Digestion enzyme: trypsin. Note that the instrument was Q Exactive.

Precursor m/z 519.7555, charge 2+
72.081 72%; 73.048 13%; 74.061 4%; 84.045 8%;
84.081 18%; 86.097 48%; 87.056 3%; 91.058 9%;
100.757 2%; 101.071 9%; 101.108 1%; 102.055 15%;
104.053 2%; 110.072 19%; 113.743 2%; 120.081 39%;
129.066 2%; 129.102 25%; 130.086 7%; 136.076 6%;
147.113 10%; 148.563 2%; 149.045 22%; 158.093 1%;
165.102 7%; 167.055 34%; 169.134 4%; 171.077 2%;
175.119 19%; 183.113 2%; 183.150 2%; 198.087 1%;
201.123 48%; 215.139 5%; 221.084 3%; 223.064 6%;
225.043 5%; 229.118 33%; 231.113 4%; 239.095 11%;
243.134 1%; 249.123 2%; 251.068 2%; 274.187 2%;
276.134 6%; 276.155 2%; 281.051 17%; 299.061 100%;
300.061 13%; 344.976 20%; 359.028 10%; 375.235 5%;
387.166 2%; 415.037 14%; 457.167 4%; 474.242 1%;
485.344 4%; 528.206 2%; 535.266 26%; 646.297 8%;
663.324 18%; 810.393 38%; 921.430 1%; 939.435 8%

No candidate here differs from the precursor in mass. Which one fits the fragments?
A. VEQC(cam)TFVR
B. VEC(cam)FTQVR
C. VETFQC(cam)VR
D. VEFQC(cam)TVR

D = VEFQC(cam)TVR.

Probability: 0.99
Fragment annotation: 175.119 = y1 +R; 274.187 = y2 +V; 375.235 = y3 +T; 535.266 = y4 +C(cam); 663.324 = y5 +Q; 810.393 = y6 +F; 939.435 = y7 +E; 229.118 = b2 +VE; 158.093 = y1-NH3; 646.297 = y5-NH3; 921.430 = y7-H2O; 201.123 = a2; 72.081 = imm V; 74.061 = imm T; 84.045 = imm E-H2O; 101.071 = imm Q; 102.055 = imm E; 120.081 = imm F